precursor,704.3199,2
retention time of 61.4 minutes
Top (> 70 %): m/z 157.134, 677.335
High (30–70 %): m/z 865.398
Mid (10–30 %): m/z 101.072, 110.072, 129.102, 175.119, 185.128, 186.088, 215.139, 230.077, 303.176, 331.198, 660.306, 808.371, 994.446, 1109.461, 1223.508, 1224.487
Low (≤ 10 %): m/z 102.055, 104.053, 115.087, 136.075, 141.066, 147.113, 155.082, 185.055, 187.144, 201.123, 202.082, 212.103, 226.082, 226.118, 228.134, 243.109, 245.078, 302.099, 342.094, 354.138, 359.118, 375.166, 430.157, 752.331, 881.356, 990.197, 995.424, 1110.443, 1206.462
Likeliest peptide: AINDEGMPNYQR (99%)
Mods: none; Formula: C58H90N18O21S; Calculated mass: 1406.6249 Da; Mass error: +0.3 ppm; Explained intensity: 75%; Bond coverage: 8 of 11; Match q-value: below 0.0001; Observed mass: 1406.625 Da; Order taken from the database: A1-I2, P8-Y10
Fragment assignments:
175.119: y1
303.176: y2
677.335: y5
808.371: y6
865.398: y7
994.446: y8
1109.461: y9
1223.508: y10
185.128: b2
660.306: y5-NH3
1206.462: y10-NH3
157.134: a2
202.082: internal-ND-CO
212.103: internal-PN
228.134: internal-IN
230.077: internal-ND
245.078: internal-DE
302.099: internal-DEG
359.118: internal-NDE
375.166: internal-PNY
101.072: Imm-Q
102.055: Imm-E
104.053: Imm-M
136.075: Imm-Y

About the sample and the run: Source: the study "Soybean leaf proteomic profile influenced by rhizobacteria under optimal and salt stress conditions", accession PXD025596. The sample was obtained from Glycine max. Experimental condition: material: leaf; setting: growth chamber, vermiculite; time: 28 days after planting. Enzymatic digestion was performed using trypsin. MS used: Q Exactive HF.